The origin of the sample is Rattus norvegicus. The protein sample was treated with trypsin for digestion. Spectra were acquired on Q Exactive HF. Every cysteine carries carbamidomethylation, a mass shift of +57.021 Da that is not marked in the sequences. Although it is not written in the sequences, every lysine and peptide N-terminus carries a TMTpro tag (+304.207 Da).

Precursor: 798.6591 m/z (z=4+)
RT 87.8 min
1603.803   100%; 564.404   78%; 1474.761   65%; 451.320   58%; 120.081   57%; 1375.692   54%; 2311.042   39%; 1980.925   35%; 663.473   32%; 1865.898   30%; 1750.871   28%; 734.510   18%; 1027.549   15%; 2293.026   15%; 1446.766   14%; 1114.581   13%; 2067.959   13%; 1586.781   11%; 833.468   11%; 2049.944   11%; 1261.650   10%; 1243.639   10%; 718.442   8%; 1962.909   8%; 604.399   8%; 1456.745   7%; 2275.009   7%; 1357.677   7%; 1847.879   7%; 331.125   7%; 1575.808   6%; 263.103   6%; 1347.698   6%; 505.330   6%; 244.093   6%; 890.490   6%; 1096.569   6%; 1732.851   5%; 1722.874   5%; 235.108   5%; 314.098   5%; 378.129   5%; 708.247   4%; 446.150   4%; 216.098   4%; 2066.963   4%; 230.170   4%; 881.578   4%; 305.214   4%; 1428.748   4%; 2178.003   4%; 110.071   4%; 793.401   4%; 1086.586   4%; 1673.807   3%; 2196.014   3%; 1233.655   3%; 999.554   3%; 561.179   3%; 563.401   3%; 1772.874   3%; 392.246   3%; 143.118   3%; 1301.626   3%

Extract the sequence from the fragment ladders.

From precursor m/z 798.6591 and charge 4+, the neutral mass comes to 3190.607 Da.

Starting from water plus a proton (19.018), the y series reads from the C-terminus:
y1 451.320: +432.302 = K(+304.21)
y2 564.404: +113.084 = L/I
y3 663.473: +99.069 = V
y4 734.510: +71.037 = A
y5 881.578: +147.068 = F
The whole peptide (MH+) lies 2310.04 above the last y ion, matching a gap, not read here

With a proton (1.007) as the starting point, the b ladder from the N-terminus reads:
b1 392.246: +391.239 = S with the terminal +304.21
b2 505.330: +113.084 = L/I
b3 604.399: +99.069 = V
b4 718.442: +114.043 = N
b5 833.468: +115.026 = tentatively D
b6 890.490: +57.022 = G
b7 1027.549: +137.059 = H
b8 1114.581: +87.032 = S
b9 1261.650: +147.069 = F
b10 1375.692: +114.042 = N
b11 1474.761: +99.069 = V
b12 1603.803: +129.042 = E
b13 1750.871: +147.068 = F
b14 1865.898: +115.027 = D
b15 1980.925: +115.027 = D
b16 2067.959: +87.034 = S
b17 2196.014: +128.055 = Q
b18 2311.042: +115.028 = D

From these steps alone: SLVN[115.026 Da]GHSFNVEFDDSQDFAVLK. L stands for leucine or isoleucine, which have the same mass.

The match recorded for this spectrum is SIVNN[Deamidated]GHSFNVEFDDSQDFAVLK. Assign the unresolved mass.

115.026 Da is N[Deamidated], whose residues add up to 115.027.
The peptide's calculated mass is 3190.607 Da.

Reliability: 0.99
Labelled peaks:
110.071,immonium H
120.081,immonium F
216.098,internal-SQ
235.108,internal-SF
244.093,internal-QD
263.103,internal-FD
305.214,tag ion
331.125,internal-DSQ
378.129,internal-FDD
392.246,b1
446.150,internal-DDSQ
451.320,y1
505.330,b2
564.404,y2
604.399,b3
663.473,y3
718.442,b4
734.510,y4
793.401,b12-H2O 2+
833.468,b5
881.578,y5
890.490,b6
999.554,a7
1027.549,b7
1086.586,a8
1096.569,b8-H2O
1114.581,b8
1233.655,a9
1243.639,b9-H2O
1261.650,b9
1347.698,a10
1357.677,b10-H2O
1375.692,b10
1446.766,a11
1456.745,b11-H2O
1474.761,b11
1575.808,a12
1586.781,b12-NH3
1603.803,b12
1722.874,a13
1732.851,b13-H2O
1750.871,b13
1847.879,b14-H2O
1865.898,b14
1962.909,b15-H2O
1980.925,b15
2049.944,b16-H2O
2067.959,b16
2178.003,b17-H2O
2196.014,b17
2293.026,b18-H2O
2311.042,b18